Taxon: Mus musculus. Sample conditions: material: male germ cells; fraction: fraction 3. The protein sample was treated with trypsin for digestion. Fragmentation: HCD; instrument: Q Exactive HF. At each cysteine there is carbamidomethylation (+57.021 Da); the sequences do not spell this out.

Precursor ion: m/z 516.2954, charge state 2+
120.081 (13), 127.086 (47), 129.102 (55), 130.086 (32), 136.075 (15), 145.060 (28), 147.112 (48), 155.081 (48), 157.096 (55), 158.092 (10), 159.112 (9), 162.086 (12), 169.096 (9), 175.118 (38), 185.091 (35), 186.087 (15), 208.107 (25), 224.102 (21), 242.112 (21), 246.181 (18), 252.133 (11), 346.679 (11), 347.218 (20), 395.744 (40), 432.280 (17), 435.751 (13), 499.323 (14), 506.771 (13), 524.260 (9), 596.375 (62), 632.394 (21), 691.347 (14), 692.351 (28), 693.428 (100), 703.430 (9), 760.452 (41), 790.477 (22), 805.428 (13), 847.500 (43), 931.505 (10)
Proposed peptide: SPGPPPPVGVK (confidence 99%)
Calculated mass: 1030.5811 Da | Mass error: -4.7 ppm | Matched intensity: 65% | Bond coverage: 7 of 10 | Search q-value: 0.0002 | Protein: Probable E3 ubiquitin-protein ligase IRF2BPL (Irf2bpl, Q8K3X4) | Location: 69-79
Explained peaks: internal PG-CO = 127.086 | y1-H2O = 129.102 | y1-NH3 = 130.086 | y1 = 147.112 | internal PG = 155.081 | a2 = 157.096 | b2 = 185.091 | b3-H2O = 224.102 | b3 = 242.112 | y2 = 246.181 | internal PGP = 252.133 | y7²⁺ = 347.218 | y8²⁺ = 395.744 | y5 = 499.323 | y6 = 596.375 | y7 = 693.428 | y8 = 790.477 | y9 = 847.500
Probably co-isolated: SGQGASLSVVK/2 at m/z 516.78, with b2 = 145.060 | y4 = 432.280 | y6 = 632.394 | y7 = 703.430 | y8 = 760.452